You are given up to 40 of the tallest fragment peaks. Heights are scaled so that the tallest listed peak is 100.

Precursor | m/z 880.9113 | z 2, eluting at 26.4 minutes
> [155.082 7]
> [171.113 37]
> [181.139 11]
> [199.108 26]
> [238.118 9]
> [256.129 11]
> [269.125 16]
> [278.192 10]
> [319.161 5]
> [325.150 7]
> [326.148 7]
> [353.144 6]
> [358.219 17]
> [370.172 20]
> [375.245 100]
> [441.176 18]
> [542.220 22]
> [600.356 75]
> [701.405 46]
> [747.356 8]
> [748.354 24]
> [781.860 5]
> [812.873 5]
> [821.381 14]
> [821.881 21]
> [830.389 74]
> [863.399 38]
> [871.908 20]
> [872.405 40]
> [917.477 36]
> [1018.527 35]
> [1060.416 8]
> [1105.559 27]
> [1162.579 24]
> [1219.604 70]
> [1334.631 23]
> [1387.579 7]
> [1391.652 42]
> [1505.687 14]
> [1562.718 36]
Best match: TPGNGDGGSTSETPQPPR(+6)
Estimated confidence: 0.99
Modifications: a heavy SILAC label on R18
Elemental formula: C64[13C]6H111N23O30
Monoisotopic mass: 1759.8068 Da
Mass error: +0.7 ppm
Explained intensity: 91%
Bond coverage: 15 of 17
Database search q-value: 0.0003
Source protein: Mortality factor 4-like protein 1 (MORF4L1, Q9UBU8)
Location: 156-173
Species: Homo sapiens
Neutral mass: 1759.808 Da
Order not shown by the fragments: S11-E12, P14-Q15
Fragment assignments:
155.082: internal-PG
171.113: a2
181.139: y1
199.108: b2
238.118: b3-H2O
256.129: b3
269.125: internal-PGN
278.192: y2
326.148: internal-PGNG
353.144: b4-NH3
358.219: y3-NH3
370.172: b4
375.245: y3
441.176: internal-PGNGD
542.220: b6
600.356: y5
701.405: y6
781.860: y16++
821.381: y17-H2O++
821.881: y17-NH3++
830.389: y17++
871.908: parent-H2O++
872.405: parent-NH3++
917.477: y8
1018.527: y9
1060.416: b12
1105.559: y10
1162.579: y11
1219.604: y12
1334.631: y13
1391.652: y14
1505.687: y15
1562.718: y16

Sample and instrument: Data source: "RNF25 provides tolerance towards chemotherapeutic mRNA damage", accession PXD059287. The sample was prepared from Homo sapiens. Conditions of this sample: strain: HAP1; material: cells; dose: 5 µM; time: 4 hours; extract: diGly (ubiquitin remnant) peptide enrichment. Proteolysis was carried out with trypsin. Run on Q Exactive Plus, fragmented with HCD.